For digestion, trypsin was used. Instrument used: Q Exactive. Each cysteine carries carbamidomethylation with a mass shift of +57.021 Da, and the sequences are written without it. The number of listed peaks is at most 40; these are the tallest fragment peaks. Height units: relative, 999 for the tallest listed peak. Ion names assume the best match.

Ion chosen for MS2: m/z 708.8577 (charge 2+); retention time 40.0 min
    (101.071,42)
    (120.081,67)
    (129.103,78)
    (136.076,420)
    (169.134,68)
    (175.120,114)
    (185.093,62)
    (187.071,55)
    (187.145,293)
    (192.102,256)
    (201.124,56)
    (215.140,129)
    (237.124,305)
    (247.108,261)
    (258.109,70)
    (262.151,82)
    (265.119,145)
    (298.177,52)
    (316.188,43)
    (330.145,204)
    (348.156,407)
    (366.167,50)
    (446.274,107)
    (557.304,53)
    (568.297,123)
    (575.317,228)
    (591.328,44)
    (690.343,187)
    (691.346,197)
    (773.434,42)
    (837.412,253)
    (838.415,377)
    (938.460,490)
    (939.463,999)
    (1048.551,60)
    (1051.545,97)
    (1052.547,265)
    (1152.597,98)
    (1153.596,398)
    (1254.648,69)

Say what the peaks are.
- 120.081: Imm-F
- 136.076: Imm-Y
- 175.120: y1
- 187.145: int(TI-CO)
- 201.124: int(IS)
- 215.140: int(TI)
- 237.124: a2
- 247.108: b2-H2O
- 262.151: y2
- 265.119: b2
- 298.177: int(TTI-H2O)
- 316.188: int(TTI)
- 348.156: b3-H2O
- 366.167: b3
- 446.274: y4
- 557.304: y5-H2O
- 575.317: y5
- 690.343: y6
- 837.412: y7
- 938.460: y8
- 1051.545: y9
- 1152.597: y10

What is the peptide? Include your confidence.
YTTITFDEAISR
Estimated confidence: 0.99
Not ruled out: nothing close

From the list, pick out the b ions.
b2 and b3.

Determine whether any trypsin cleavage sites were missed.
Missed sites: 0.

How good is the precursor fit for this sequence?
From the calculated m/z, 708.8539, an error of +5.4 ppm follows.

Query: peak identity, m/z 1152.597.
The identity of the m/z 1152.597 peak is y10: the last 10 residues (TITFDEAISR), charge 1+.